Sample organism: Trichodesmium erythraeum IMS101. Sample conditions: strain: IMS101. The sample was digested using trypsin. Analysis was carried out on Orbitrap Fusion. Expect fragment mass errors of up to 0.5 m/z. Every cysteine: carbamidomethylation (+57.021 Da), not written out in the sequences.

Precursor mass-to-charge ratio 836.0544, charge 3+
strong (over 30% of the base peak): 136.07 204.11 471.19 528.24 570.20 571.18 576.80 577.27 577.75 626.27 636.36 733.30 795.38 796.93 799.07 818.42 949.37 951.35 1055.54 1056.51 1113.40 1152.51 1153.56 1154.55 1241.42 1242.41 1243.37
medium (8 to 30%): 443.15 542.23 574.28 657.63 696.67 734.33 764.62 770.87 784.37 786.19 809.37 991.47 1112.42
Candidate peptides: {"MDSHVYTDYEIPPYYDSLIGK": "very high, 99%"}
PTMs: none; Chemical formula: C115H164N24O37S; From protein: Biotin carboxylase (Tery_3707, Q10YA8); Position in protein: 369-389; Measured neutral mass: 2505.141 Da; Residues the ladder does not order: M1-H4, T7-D8, P13-Y14, Y15-I19, G20-K21
Fragment assignments: 204.11 (y2 +GK), 795.38 (y7), 1055.54 (y9 +PY), 528.24 (y9++), 577.27 (y10++ +P), 471.19 (b4), 570.20 (b5 +V), 733.30 (b6 +Y), 949.37 (b8 +TD), 1112.42 (b9 +Y), 1241.42 (b10 +E), 443.15 (a4), 542.23 (a5), 770.87 (y13-NH3++ or y13-H2O++), 1152.51 (y10 or b19++), 136.07 (imm Y), 571.18 (b5 isotope), 734.33 (b6 isotope)